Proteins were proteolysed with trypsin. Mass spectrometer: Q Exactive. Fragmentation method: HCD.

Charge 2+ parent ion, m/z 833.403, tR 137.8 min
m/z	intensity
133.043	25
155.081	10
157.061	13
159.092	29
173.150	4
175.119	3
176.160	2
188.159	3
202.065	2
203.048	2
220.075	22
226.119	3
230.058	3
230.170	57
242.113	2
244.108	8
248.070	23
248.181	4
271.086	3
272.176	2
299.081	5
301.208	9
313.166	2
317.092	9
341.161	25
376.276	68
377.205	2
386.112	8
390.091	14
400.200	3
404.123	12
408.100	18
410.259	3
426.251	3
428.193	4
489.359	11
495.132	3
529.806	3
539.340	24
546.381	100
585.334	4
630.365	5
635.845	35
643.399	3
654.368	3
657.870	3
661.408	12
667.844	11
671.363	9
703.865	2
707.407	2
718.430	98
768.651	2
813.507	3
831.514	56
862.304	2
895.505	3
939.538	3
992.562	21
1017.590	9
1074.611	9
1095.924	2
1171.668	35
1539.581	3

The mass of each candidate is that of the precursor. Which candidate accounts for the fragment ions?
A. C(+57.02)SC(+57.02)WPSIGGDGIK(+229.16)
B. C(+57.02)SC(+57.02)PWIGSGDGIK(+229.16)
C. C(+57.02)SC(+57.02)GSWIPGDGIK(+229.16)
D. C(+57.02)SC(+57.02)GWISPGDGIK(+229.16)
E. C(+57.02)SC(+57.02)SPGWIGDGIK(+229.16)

It is E, C(+57.02)SC(+57.02)SPGWIGDGIK(+229.16). Matched b and y ion counts: 7 for A, 7 for B, 7 for C, 7 for D and 12 for E.

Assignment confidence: secure, 99%
Peak identities: 376.276 y1, 489.359 y2, 546.381 y3, 661.408 y4, 718.430 y5, 831.514 y6, 1017.590 y7, 1074.611 y8, 1171.668 y9, 248.070 b2, 408.100 b3, 495.132 b4, 643.399 y4-H2O, 813.507 y6-H2O, 230.058 b2-H2O, 390.091 b3-H2O, 133.043 a1, 220.075 a2, 155.081 PG internal, 242.113 SPG internal, 244.108 GW internal, 341.161 PGW internal, 428.193 SPGW internal, 159.092 W immonium, 230.170 whole tag